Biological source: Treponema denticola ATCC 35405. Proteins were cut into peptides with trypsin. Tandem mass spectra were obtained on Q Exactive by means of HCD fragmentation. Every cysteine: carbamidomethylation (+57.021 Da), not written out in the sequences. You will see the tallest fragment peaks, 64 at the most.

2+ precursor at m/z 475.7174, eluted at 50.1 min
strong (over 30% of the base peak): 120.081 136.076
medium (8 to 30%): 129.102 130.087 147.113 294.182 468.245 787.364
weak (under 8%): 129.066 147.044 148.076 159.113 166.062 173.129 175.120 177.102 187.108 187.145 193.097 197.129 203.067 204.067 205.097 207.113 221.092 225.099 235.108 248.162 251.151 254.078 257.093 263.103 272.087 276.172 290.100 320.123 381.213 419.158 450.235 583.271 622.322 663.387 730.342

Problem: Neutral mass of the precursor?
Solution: A neutral mass of 949.420 Da follows from (m/z − 1.00728) × 2.

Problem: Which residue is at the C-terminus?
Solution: Lysine (K).

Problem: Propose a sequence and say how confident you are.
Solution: YGFDSSFK
Confidence in the match: 0.99

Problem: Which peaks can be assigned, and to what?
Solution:
  120.081 imm F
  129.102 y_1-18
  130.087 y_1-17
  136.076 imm Y
  147.113 y_1
  177.102 internal GF-28
  193.097 a_2
  203.067 internal DS
  205.097 internal GF
  207.113 internal SF-28
  221.092 b_2
  235.108 internal SF
  263.103 internal FD
  272.087 internal DSS-18
  276.172 y_2-18
  290.100 internal DSS
  294.182 y_2
  320.123 internal GFD
  381.213 y_3
  450.235 y_4-18
  468.245 y_4
  583.271 y_5
  730.342 y_6
  787.364 y_7

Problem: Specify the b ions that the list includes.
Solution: b2.

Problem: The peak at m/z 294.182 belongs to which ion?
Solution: mz=294.182; ion=y_2; description=the last 2 residues (FK), charge 1+

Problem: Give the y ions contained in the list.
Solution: y1, y2, y3, y4, y5, y6 and y7.

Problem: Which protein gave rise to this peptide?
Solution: FecR protein domain-containing protein (TDE_1985, Q73L80), residues 380 to 387.